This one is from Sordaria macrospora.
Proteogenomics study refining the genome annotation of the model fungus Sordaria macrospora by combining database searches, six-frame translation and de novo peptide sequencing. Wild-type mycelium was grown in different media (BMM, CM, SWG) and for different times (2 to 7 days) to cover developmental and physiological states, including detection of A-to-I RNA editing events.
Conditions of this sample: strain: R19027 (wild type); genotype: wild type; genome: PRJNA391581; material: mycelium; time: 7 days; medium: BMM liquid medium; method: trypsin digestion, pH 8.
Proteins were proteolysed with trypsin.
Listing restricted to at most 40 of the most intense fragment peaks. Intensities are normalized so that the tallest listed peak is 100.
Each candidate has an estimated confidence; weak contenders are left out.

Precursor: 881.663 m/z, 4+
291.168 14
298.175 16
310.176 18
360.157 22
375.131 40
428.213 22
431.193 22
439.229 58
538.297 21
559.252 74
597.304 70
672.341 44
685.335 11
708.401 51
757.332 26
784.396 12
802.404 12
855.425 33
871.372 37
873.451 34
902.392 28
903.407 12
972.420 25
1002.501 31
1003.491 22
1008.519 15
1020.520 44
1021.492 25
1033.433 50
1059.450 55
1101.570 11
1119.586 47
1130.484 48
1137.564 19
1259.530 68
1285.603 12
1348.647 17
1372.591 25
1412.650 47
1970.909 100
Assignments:
  310.176 y2 +YK
  597.304 y4 +PW[Trp->Kynurenin]
  757.332 y5 +C[Carbamidomethyl]
  871.372 y6 +N
  972.420 y7 +T
  1059.450 y8 +S
  1130.484 y9 +A
  1259.530 y10 +E
  802.404 b8
  873.451 b9 +A
  1020.520 b10 +F
  1119.586 b11 +V
  685.335 b7-H2O
  784.396 b8-H2O
  855.425 b9-H2O
  1002.501 b10-H2O
  1003.491 b10-NH3
  1101.570 b11-H2O
  298.175 internal-PIS
What it could be:
* VGYNPATVAFVPISGFNGDNMLEASTNC[Carbamidomethyl]PW[Trp->Kynurenin]YK (0.40)
Precursor neutral mass: 3522.623 Da